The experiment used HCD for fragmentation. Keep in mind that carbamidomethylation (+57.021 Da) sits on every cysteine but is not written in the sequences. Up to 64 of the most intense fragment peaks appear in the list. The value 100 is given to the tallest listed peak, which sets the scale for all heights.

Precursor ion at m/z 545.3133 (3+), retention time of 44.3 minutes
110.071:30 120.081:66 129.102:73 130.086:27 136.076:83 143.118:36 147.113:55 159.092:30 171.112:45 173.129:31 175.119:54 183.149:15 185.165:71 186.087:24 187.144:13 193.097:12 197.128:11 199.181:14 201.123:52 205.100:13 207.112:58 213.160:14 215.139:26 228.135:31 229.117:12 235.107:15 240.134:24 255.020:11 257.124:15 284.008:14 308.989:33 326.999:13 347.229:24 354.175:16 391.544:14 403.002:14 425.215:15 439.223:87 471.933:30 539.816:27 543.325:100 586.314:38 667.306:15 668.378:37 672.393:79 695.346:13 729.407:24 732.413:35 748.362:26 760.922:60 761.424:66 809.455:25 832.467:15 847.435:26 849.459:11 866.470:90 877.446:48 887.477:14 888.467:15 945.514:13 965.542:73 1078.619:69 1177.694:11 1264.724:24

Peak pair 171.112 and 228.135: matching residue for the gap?
Peak-to-peak difference 57.023; matches glycine (G), residue mass 57.021.

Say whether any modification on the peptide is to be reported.
None to report.

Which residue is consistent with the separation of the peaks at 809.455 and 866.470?
The step is 57.015; glycine (G) has residue mass 57.021 and matches it.

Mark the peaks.
147.113 is y1+, 347.229 is y3+, 672.393 is y6+, 809.455 is y7+, 866.470 is y8+, 965.542 is y9+, 1078.619 is y10+, 539.816 is y10++, 1177.694 is y11+, 1264.724 is y12+, 668.378 is y13++, 732.413 is y15++, 760.922 is y16++, 171.112 is b2+, 228.135 is b3+, 129.102 is y1-H2O+, 130.086 is y1-NH3+, 439.223 is b6-H2O+, 143.118 is a2+, 173.129 is int TV-CO, 185.165 is int VI-CO, 186.087 is int GGA, 201.123 is int TV, 213.160 is int VI, 229.117 is int LD, 257.124 is int GGAA, 110.071 is imm(H), 761.424 is y16++ iso1

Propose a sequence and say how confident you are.
IGGAASVIVGHPLDTVK
Chance of being right: 0.99

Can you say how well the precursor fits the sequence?
The m/z calculates to 545.3139, so the error is -1.1 ppm.

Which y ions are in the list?
y1, y3, y6, y7, y8, y9, y10, y11, y12, y13, y15 and y16.

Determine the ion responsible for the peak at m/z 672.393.
What appears at m/z 672.393 is y6+, namely the last 6 residues (PLDTVK), charge 1+.

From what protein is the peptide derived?
Solute carrier family 25 member 48 (SLC25A48, Q6ZT89), residues 14 to 30.